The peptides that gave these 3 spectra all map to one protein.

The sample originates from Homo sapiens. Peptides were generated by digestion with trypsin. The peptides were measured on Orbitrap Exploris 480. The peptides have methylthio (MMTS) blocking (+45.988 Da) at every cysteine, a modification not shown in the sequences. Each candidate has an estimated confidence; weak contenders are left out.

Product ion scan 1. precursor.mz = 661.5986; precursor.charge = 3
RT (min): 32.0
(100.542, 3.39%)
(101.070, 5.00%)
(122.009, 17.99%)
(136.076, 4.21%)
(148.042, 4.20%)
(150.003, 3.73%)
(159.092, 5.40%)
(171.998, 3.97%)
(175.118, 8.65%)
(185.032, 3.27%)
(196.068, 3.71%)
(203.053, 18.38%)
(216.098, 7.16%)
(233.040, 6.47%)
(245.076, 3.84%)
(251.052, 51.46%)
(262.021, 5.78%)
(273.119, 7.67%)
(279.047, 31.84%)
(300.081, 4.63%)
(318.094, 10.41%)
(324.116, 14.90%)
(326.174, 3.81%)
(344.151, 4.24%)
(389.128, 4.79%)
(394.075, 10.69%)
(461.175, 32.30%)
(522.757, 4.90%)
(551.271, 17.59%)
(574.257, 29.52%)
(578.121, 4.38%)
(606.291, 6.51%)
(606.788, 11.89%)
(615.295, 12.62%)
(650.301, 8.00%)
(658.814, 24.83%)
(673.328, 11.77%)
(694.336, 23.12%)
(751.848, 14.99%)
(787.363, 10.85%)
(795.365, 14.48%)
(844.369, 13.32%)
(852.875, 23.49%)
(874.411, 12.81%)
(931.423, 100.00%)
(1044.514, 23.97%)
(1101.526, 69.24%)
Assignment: CEDSDASQGLGSNVIHCR, very strong, 99%
Fragment ions: imm(Q) (101.07); a1 (122.01); y1 (175.12); int(SQ) (216.10); int(ED) (245.08); a2 (251.05); int(SQG) (273.12); b2 (279.05); int(DSD-H2O) (300.08); int(DSD) (318.09); y2 (324.12); int(DSDA) (389.13); b3 (394.08); y3 (461.18); y9++ (522.76); y10++ (551.27); y4 (574.26); b5-H2O (578.12); y11-H2O++ (606.29); y11-NH3++ (606.79); y11++ (615.30); y12-NH3++ (650.30); y12++ (658.81); y5 (673.33); y13++ (694.34); y14++ (751.85); y6 (787.36); y15++ (795.37); y16-NH3++ (844.37); y16++ (852.88); y7 (874.41); y8 (931.42); y9 (1044.51); y10 (1101.53)

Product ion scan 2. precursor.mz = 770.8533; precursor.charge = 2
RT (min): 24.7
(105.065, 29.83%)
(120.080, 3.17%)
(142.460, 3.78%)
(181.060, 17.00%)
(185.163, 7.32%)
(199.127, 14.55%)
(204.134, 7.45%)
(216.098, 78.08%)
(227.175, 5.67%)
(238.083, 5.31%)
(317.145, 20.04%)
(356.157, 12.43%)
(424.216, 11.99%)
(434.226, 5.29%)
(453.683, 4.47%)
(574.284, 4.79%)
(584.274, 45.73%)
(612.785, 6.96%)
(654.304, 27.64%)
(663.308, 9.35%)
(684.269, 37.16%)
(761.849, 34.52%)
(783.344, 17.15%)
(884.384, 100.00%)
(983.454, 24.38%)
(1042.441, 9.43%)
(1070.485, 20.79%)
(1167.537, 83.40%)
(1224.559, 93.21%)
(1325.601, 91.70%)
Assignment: SQTGPSVTVTCTEGK, very strong, 99%
Fragment ions: y2 (204.13); b2 (216.10); b3 (317.15); b4-H2O (356.16); y4 (434.23); y11++ (584.27); y12++ (612.79); y13-H2O++ (654.30); y13++ (663.31); y6 (684.27); parent-H2O++ (761.85); y7 (783.34); y8 (884.38); y9 (983.45); y10 (1070.49); y11 (1167.54); y12 (1224.56); y13 (1325.60)

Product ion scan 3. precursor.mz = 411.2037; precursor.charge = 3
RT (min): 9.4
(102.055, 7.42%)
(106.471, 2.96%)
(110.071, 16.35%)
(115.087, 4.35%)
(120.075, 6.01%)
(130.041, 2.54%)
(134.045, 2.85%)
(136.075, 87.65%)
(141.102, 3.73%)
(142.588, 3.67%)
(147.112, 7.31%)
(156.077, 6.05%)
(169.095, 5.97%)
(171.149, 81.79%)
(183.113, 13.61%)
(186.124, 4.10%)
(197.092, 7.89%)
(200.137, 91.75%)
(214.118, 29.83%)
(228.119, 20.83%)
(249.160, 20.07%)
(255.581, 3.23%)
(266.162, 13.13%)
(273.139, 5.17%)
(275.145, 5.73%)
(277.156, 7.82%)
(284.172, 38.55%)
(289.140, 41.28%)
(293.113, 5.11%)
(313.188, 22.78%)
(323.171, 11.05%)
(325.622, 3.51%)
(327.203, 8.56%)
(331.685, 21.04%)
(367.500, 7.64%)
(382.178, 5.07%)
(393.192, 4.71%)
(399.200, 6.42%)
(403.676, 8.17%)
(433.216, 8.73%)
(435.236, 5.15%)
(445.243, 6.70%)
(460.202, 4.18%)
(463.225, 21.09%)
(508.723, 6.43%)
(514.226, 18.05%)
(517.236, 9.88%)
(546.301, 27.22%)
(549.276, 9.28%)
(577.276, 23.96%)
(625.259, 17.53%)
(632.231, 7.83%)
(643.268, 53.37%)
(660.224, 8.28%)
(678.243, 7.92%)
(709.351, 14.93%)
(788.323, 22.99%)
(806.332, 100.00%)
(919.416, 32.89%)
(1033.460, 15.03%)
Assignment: VVNLYEDDHK, very strong, 99%
Fragment ions: imm(E) (102.06); imm(H) (110.07); imm(Y) (136.08); y2++ (142.59); y1 (147.11); a2 (171.15); int(VN-CO) (186.12); int(VN) (214.12); int(LY-CO) (249.16); y2-H2O (266.16); int(LY) (277.16); y2 (284.17); int(YE) (293.11); b3 (313.19); int(VNL) (327.20); y3 (399.20); y8-NH3++ (508.72); y4 (514.23); y8++ (517.24); y5-H2O (625.26); y5 (643.27); y6-H2O (788.32); y6 (806.33); y7 (919.42); y8 (1033.46)

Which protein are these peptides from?
Pappalysin-1 (PAPPA, Q13219).